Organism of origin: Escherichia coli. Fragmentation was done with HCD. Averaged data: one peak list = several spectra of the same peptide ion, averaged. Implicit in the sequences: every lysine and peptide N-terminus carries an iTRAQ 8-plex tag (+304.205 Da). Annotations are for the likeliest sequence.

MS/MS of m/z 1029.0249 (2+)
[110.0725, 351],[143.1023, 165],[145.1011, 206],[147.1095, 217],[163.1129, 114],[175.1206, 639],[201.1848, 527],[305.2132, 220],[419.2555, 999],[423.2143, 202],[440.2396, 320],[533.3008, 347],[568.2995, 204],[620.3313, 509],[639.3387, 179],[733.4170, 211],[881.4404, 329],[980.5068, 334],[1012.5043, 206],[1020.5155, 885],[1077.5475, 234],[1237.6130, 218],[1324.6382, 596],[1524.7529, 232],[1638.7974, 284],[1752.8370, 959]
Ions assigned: [(175.1206, "y(1)"), (440.2396, "y(3)"), (568.2995, "y(4)"), (639.3387, "y(5)"), (881.4404, "y(7)"), (980.5068, "y(8)"), (1237.6130, "y(10)"), (1324.6382, "y(11)"), (1524.7529, "y(13)"), (1638.7974, "y(14)"), (419.2555, "b(1)"), (533.3008, "b(2)"), (620.3313, "b(3)"), (733.4170, "b(4)"), (1077.5475, "b(7)"), (423.2143, "y(3)-NH3"), (1020.5155, "precursor-NH3++"), (110.0725, "immonium H"), (305.2132, "whole tag")]
Peptide: NNSLSQEVQNAQHQR
Confidence in the match: secure, 99%
Modifications: only the fixed ones
Chemical formula: C76[13C]7H137N30[15N]O30
Monoisotopic mass: 2056.0353 Da
Cleavages seen: 11 of 14